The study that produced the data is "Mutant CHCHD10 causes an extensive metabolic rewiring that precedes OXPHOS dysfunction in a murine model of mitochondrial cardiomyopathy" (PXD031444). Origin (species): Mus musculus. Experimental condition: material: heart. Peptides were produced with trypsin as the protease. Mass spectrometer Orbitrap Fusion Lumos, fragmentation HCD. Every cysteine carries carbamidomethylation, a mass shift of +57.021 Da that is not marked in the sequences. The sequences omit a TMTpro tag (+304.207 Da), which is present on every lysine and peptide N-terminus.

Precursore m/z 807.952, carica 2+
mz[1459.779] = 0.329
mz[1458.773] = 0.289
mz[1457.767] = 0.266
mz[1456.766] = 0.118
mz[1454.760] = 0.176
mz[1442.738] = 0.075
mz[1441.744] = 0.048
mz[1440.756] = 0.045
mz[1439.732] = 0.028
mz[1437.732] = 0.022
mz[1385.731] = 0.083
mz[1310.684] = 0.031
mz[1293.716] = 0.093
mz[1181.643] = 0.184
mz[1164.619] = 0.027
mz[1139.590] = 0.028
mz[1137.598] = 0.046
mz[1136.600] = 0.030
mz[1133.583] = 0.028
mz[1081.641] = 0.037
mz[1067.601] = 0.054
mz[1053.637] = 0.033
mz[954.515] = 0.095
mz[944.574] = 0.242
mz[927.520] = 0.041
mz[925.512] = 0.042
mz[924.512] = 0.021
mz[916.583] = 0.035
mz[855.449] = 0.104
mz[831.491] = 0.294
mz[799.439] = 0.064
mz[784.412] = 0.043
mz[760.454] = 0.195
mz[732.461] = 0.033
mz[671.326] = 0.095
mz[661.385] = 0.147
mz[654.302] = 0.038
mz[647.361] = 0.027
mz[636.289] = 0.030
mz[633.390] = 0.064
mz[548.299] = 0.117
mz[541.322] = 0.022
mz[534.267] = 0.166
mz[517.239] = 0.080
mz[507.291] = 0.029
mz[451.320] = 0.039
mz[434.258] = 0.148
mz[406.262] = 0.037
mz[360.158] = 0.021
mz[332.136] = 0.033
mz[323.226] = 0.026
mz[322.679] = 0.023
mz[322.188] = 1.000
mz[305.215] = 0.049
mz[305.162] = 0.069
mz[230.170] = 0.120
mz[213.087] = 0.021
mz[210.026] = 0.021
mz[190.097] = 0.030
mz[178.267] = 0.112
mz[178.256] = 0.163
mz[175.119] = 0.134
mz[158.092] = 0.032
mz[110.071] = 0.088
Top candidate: ENLVAIHPDFR
Conf.: 99%
Elemental formula: C67[13C]7H116N18[15N]2O20
Calculated monoisotopic mass: 1613.8850 Da
Matched intensity: 62%
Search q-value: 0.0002
Protein match: von Willebrand factor A domain-containing protein 8 (Vwa8, Q8CC88)
Protein positions: 887-897
Neutral mass: 1613.889 Da
Interpreted peaks: 110.071 = imm H, 158.092 = y1-NH3, 175.119 = y1, 213.087 = int. PD, 305.162 = y2-NH3, 305.215 = intact tag, 322.188 = y2, 360.158 = int. PDF, 406.262 = a1, 434.258 = b1, 517.239 = y4-NH3, 534.267 = y4, 541.322 = b7^2+, 548.299 = b2, 633.390 = a3, 647.361 = b9^2+, 654.302 = y5-NH3, 661.385 = b3, 671.326 = y5, 732.461 = a4, 760.454 = b4, 784.412 = y6, 799.439 = p-NH3^2+, 831.491 = b5, 855.449 = y7, 916.583 = a6, 944.574 = b6, 954.515 = y8, 1053.637 = a7, 1067.601 = y9, 1081.641 = b7, 1164.619 = y10-NH3, 1181.643 = y10, 1293.716 = b9